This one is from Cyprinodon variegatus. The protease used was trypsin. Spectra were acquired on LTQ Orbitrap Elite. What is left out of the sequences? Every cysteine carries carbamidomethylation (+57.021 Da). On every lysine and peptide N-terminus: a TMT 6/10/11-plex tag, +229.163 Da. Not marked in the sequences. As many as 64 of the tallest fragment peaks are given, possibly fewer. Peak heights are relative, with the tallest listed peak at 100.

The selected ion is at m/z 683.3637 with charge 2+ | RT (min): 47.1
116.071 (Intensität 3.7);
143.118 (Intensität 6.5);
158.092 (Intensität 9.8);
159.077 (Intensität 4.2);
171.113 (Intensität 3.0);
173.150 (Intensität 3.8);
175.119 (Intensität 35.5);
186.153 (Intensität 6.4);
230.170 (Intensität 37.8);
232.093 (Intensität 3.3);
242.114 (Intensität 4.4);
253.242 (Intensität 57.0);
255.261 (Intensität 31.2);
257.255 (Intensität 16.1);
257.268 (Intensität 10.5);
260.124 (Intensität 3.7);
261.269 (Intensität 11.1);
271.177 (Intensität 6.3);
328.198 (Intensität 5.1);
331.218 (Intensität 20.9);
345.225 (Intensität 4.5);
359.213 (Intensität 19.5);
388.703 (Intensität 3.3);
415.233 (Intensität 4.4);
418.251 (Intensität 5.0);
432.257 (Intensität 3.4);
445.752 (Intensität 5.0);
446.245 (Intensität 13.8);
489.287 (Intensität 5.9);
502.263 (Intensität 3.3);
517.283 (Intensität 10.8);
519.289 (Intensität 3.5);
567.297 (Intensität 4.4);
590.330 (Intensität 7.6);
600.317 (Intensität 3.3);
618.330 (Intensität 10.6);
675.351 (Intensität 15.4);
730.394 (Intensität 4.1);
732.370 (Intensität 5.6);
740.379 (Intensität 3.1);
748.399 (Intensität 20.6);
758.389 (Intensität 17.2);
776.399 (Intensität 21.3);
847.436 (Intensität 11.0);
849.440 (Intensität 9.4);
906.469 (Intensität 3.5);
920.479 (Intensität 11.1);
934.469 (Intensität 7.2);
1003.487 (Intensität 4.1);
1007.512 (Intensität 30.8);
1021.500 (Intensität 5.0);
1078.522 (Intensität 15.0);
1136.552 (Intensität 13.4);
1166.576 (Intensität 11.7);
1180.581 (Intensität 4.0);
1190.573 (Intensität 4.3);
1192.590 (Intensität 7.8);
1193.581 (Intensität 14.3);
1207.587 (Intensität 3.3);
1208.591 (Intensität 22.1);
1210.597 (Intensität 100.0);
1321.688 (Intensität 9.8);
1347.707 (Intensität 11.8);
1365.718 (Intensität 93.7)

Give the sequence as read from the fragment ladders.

Converting the precursor at m/z 683.3637 (2+) to neutral mass gives 1364.713 Da.

y ladder (C-terminus first), start = water + proton (19.018):
y1 175.119: +156.101 = R
y3 345.225: +170.106 = a gap (could be A + V, or G + L/I, in either order)
y4 432.257: +87.032 = S
y5 519.289: +87.032 = S
y6 590.330: +71.041 = A
y8 748.399: +158.069 = a gap (could be A + S, or G + T, in either order)
y9 849.440: +101.041 = T
y10 920.479: +71.039 = A
y11 1007.512: +87.033 = S
Whole peptide (MH+) minus the last y ion: 358.21 = E with the terminal +229.16

b ions: N-terminus first, starting mass one proton (1.007):
b1 359.213: +358.206 = E with the terminal +229.16
b2 446.245: +87.032 = S
b3 517.283: +71.038 = A
b4 618.330: +101.047 = T
b5 675.351: +57.021 = G
b6 776.399: +101.048 = T
b7 847.436: +71.037 = A
b8 934.469: +87.033 = S
b9 1021.500: +87.031 = S
b10 1078.522: +57.022 = G
Last b -> MH+ - H2O (whole peptide): 269.19 = a gap (could be L/I + R, in either order)

Joining the ladders at b 1078.522 and y 175.119: 113.09 = L/I

matched_peptide = ESATGTASSGIR; calculated_mass = 1364.710 Da. These steps cannot tell L from I.

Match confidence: very strong
Fragment annotation:
y1 175.119
y3 345.225
y4 432.257
y5 519.289
y6 590.330
y8 748.399
y9 849.440
y10 920.479
y11 1007.512
b1 359.213
b2 446.245
b3 517.283
b4 618.330
b5 675.351
b6 776.399
b7 847.436
b8 934.469
b9 1021.500
b10 1078.522
y1-NH3 158.092
y2-NH3 271.177
y3-NH3 328.198
y4-NH3 415.233
y5-NH3 502.263
b4-H2O 600.317
b6-H2O 758.389
b9-H2O 1003.487
a1 331.218
a2 418.251
a3 489.287
a8 906.469
prec 1365.718
internal SSG 232.093
internal SAT-H2O 242.114
internal SAT 260.124
whole tag 230.170